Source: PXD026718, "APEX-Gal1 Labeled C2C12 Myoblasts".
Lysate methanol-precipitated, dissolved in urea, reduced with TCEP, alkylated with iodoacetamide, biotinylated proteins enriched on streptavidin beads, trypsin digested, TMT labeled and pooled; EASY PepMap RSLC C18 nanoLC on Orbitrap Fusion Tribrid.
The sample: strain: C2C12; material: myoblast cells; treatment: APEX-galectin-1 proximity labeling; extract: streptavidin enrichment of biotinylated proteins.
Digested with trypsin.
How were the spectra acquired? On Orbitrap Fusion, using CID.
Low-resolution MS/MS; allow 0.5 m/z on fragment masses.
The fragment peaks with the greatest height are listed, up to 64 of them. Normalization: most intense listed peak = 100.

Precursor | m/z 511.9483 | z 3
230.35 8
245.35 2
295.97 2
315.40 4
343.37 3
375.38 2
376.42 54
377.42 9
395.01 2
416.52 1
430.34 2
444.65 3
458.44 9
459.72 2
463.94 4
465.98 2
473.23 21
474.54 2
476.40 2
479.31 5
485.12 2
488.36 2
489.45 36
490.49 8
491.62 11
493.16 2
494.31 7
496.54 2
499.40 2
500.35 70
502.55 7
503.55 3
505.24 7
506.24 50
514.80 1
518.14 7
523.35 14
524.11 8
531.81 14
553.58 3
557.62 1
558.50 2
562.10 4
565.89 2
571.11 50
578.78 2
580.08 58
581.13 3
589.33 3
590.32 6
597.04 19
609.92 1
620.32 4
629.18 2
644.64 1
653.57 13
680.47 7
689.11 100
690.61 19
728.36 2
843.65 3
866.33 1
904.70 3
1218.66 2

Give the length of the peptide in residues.
11 amino acid residues.

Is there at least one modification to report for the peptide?
Yes, it is modified: a TMT 6/10/11-plex tag on K11.

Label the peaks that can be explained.
245.35: y2++
295.97: y3++
315.40: b5++
376.42: y1
377.42: y1 M+1
463.94: b8-H2O++
489.45: y2
490.49: y2 M+1
500.35: b4
506.24: p-H2O+++
518.14: y7++
523.35: b9++
571.11: b10-H2O++
580.08: b10++
590.32: y3
843.65: b7

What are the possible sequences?
1) DRDLEVDTTLK(tmt) (very high, 98%)

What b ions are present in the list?
b4, b5, b7, b9 and b10.

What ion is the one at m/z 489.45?
The annotation at m/z 489.45 is y2, which stands for the last 2 residues (LK), charge 1+.

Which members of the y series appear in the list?
y1, y2, y3 and y7.